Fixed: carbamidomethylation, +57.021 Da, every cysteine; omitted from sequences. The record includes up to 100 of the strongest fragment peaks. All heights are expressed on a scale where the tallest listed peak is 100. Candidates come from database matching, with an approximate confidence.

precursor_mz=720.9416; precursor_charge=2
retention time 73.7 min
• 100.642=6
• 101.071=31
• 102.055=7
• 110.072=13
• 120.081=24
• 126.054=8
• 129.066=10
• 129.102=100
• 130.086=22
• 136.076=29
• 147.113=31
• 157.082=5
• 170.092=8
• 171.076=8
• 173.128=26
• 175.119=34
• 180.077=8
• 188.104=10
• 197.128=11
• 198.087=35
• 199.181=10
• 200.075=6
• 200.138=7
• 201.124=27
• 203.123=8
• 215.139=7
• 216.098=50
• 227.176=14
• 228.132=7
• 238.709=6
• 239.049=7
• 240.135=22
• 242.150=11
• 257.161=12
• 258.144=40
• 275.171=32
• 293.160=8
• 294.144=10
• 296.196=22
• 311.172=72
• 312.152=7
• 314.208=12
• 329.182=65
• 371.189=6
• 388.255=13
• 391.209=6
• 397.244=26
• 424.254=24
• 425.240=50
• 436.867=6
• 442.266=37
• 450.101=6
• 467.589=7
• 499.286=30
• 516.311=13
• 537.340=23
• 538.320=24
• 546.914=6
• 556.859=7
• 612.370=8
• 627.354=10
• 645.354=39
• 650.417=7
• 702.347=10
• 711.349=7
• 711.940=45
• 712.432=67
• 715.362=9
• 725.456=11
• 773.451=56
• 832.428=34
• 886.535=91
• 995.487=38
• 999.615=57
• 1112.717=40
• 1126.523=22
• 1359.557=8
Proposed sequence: QSILILKEQIQK (confidence 99%)
Mods: none
Elemental formula: C65H117N17O19
Theoretical neutral mass: 1439.8712 Da
Stretches of unproven order: Q1-S2
Identified fragments: y1 at 147.113, y2 at 275.171, y3 at 388.255, y4 at 516.311, y5 at 645.354, y6 at 773.451, y7 at 886.535, y8 at 999.615, y9++ at 556.859, b2 at 216.098, b3 at 329.182, b4 at 442.266, y1-H2O at 129.102, y1-NH3 at 130.086, y2-H2O at 257.161, y2-NH3 at 258.144, y4-NH3 at 499.286, b2-H2O at 198.087, b3-H2O at 311.172, b3-NH3 at 312.152, b4-H2O at 424.254, b4-NH3 at 425.240, b5-H2O at 537.340, b5-NH3 at 538.320, b6-H2O at 650.417, a1 at 101.071, a2 at 188.104, precursor-H2O++ at 711.940, precursor-NH3++ at 712.432, int(SI-CO) at 173.128, int(IL-CO) at 199.181, int(SI) at 201.124, int(IL) at 227.176, int(QI) at 242.150, int(SIL-H2O) at 296.196, int(SIL) at 314.208, int(EQI) at 371.189, immonium E at 102.055

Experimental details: This sample is of Homo sapiens origin. The sample: material: peripheral blood mononuclear cells; treatment: inflammatory stimulation plus dexamethasone; extract: nuclear proteins; method: Q Exactive LC-MS/MS. Proteolytic enzyme: trypsin. These are HCD spectra.